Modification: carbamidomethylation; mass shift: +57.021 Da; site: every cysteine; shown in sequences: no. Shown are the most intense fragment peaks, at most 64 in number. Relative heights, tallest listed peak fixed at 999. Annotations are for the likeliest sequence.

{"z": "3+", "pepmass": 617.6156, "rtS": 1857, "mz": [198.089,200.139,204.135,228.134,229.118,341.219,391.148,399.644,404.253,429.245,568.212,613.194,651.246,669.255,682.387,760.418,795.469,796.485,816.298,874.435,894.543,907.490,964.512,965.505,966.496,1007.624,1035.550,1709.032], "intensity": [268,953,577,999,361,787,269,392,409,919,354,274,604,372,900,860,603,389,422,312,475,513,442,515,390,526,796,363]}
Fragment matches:
760.418 y7
1035.550 y10
651.246 b7-H2O
204.135 y2
907.490 y8
964.512 y9
816.298 b8
404.253 y4
399.644 b8-H2O^2
669.255 b7
568.212 b6
Shortlist: {"HGDNGSTM[Oxidation]AGFDIQSIGK": "90%"}
PTMs: oxidation on M8; Intensity explained: 38%; Cleavages seen: 8 of 17; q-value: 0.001; Neutral mass: 1849.825 Da; Order taken from the database: H1-S6, D12-Q14, S15-I16, G17-K18

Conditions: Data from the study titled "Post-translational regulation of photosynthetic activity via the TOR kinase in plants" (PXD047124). Species of origin: Nicotiana benthamiana. Experimental condition: material: leaf; treatment: biotin labelling; extract: streptavidin enrichment of biotinylated proteins. The peptides result from digestion with trypsin. Fragmentation: HCD; instrument: Q Exactive.